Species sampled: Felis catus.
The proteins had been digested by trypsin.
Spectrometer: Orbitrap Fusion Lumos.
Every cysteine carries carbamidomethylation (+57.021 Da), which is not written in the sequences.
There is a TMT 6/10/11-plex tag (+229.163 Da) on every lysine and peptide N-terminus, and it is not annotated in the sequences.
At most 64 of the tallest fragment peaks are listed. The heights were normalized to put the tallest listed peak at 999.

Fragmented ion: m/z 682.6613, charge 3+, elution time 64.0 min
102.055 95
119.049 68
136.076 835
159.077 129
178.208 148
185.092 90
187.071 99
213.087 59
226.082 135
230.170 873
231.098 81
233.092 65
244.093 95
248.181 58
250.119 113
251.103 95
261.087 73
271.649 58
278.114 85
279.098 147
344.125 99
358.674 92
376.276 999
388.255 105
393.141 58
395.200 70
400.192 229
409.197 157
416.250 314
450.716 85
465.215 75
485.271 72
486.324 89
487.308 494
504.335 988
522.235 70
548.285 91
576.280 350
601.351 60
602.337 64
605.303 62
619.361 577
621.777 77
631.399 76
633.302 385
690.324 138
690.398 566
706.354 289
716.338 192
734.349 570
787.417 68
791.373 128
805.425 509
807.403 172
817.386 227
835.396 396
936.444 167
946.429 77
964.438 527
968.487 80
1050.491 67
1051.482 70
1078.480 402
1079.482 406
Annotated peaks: 102.055 -> imm. E, 136.076 -> imm. Y, 159.077 -> internal-GT, 187.071 -> internal-DA, 213.087 -> internal-TE-H2O, 226.082 -> internal-EN-H2O, 230.170 -> whole tag, 231.098 -> internal-TE, 244.093 -> internal-EN, 250.119 -> internal-NY-CO, 251.103 -> internal-YD-CO, 278.114 -> internal-NY, 279.098 -> internal-YD, 376.276 -> y1, 388.255 -> a1, 393.141 -> internal-NYD, 416.250 -> b1, 486.324 -> y2-H2O, 487.308 -> y2-NH3, 504.335 -> y2, 548.285 -> a2, 576.280 -> b2, 601.351 -> y3-H2O, 602.337 -> y3-NH3, 605.303 -> a3, 619.361 -> y3, 633.302 -> b3, 690.398 -> y4, 706.354 -> a4, 716.338 -> b4-H2O, 734.349 -> b4, 787.417 -> y5-H2O, 805.425 -> y5, 807.403 -> a5, 817.386 -> b5-H2O, 835.396 -> b5, 936.444 -> a6, 946.429 -> b6-H2O, 964.438 -> b6, 968.487 -> y6, 1050.491 -> a7, 1078.480 -> b7, 1079.482 -> b7 13C
Candidates:
  WCGTTENYDADQK: firm, 99%
Chemical formula: C82[13C]8H134N20[15N]2O30S | Mass error: +2.7 ppm | Matched intensity: 86% | Source protein: Fibronectin (FN1, A0ABI7ZUC0) | Taxon: Felis catus | Precursor neutral mass: 2044.962 Da | Order taken from the database: none